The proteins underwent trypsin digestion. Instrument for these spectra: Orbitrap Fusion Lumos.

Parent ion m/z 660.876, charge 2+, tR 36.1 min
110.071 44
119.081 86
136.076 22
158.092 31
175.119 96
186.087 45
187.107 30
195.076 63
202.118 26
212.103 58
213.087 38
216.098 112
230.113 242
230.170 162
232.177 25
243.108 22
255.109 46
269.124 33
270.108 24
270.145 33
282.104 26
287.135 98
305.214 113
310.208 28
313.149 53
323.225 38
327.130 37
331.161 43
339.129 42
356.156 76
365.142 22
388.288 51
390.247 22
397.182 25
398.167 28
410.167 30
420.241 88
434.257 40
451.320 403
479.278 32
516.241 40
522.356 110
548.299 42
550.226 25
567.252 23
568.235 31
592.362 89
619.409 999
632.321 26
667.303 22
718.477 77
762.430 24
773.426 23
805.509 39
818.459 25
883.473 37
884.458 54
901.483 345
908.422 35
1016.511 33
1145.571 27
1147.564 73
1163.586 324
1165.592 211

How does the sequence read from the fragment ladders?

The precursor ion (m/z 660.876, charge 2+) has a neutral mass of 1319.737 Da.

y series | from C-terminus | start H2O + H+ (19.018):
y1 451.320: +432.302 = K(+304.21)
y2 522.356: +71.036 = A
y3 619.409: +97.053 = P
y4 718.477: +99.068 = V
y5 805.509: +87.032 = S
Gap between the last y ion and the whole peptide (MH+): 515.24 = a gap of unknown composition

b series, read from the N-terminus, starting from a proton (1.007):
b2 230.113: +229.106 = a mass that would fit Q + T
b3 331.161: +101.048 = T
b5 516.241: +185.080 = a mass that would fit A + N, or G + Q

Partial sequence: <gap 229.106>T<gap 185.080>SVPAK[TMTpro].

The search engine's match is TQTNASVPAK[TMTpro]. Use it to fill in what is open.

229.106: TQ, 229.106 by calculation
185.080: NA, 185.080 by calculation
Calculated mass 1319.737 Da; observed 1319.737 Da.

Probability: 0.99
Labelled peaks: int(NA-CO) = 158.092 | int(NA) = 186.087 | int(SV) = 187.107 | a2 = 202.118 | b2-H2O = 212.103 | b2-NH3 = 213.087 | int(TN) = 216.098 | b2 = 230.113 | int(TNA-H2O) = 269.124 | int(TNA) = 287.135 | tag ion = 305.214 | b3-H2O = 313.149 | b3 = 331.161 | y1 = 451.320 | b5 = 516.241 | y2 = 522.356 | y3 = 619.409 | y4 = 718.477 | y5 = 805.509